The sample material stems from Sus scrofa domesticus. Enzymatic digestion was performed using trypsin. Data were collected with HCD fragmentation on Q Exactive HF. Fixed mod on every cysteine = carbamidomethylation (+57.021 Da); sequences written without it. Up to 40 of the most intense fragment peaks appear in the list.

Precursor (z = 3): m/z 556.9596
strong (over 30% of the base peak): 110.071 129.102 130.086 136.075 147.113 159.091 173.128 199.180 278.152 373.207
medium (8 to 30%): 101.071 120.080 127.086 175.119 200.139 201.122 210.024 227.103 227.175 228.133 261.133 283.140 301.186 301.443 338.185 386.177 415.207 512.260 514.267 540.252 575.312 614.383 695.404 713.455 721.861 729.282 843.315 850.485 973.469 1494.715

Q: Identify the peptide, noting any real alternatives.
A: SIHDM[+15.9949]ENIVIKPEK
Probability: 99%
Lower-ranked matches: nothing close

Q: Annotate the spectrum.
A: 373.21 -> y3, 129.10 -> y1-H2O, 147.11 -> y1, 110.07 -> Imm-H, 130.09 -> y1-NH3, 173.13 -> a2, 201.12 -> b2, 843.32 -> b7, 713.46 -> y6, 614.38 -> y5, 729.28 -> b6, 338.19 -> b3

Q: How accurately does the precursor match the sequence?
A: Using the theoretical m/z of 556.9590, one obtains an error of +1.0 ppm.

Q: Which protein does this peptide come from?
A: Calcitonin gene-related peptide type 1 receptor (CALCRL, Q8WN93), residues 446 to 459.

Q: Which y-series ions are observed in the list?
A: y1, y3, y5 and y6.

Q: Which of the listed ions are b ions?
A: b2, b3, b6 and b7.